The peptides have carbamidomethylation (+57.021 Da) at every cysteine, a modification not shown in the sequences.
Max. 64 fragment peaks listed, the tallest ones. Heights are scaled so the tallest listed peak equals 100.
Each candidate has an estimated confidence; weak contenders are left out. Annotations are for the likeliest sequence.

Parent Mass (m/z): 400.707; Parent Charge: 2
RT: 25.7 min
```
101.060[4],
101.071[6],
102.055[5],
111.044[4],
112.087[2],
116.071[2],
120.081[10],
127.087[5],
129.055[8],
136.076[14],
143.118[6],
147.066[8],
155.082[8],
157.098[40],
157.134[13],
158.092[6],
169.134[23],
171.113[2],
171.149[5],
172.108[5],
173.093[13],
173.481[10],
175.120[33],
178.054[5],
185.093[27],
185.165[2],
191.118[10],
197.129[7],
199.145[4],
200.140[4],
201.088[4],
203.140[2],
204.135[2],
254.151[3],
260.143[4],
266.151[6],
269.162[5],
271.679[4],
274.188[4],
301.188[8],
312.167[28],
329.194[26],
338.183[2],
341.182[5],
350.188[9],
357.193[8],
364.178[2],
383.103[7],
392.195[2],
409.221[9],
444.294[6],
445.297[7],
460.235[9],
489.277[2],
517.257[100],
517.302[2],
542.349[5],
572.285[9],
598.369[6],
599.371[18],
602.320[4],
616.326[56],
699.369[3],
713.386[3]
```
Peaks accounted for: 112.087 immonium R-NH3, 127.087 int PG-CO, 155.082 int PG, 157.098 a2+, 158.092 y1-NH3+, 169.134 int PV-CO, 175.120 y1+, 185.093 b2+, 197.129 int PV, 254.151 int PVG, 266.151 b3-H2O+, 312.167 y3-NH3+, 329.194 y3+, 341.182 b4+, 357.193 y7++, 392.195 parent-NH3++, 460.235 y4+, 517.257 y5+, 616.326 y6+, 713.386 y7+
Ranking:
#1 SPVGMPGR (confidence 99%)
Modifications: none; Intensity explained: 60%; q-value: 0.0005; Protein: Oxidoreductase, 2-nitropropane dioxygenase family (DVU_2064, Q72AD3); Location: 273-280

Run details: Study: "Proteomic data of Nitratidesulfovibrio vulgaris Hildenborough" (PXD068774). Taxonomy: Nitratidesulfovibrio vulgaris str. Hildenborough. Recorded for this sample: strain: Hildenborough DSM 644; material: whole cell pellet; treatment: no sulfamethoxazole; dose: 0 µM; medium: hydrogen, acetate, sulfate; time: day 31, late stationary phase; extract: tryptic digest of crude extract. Peptides were generated by digestion with trypsin. Spectra from Orbitrap Fusion, fragmentation method HCD.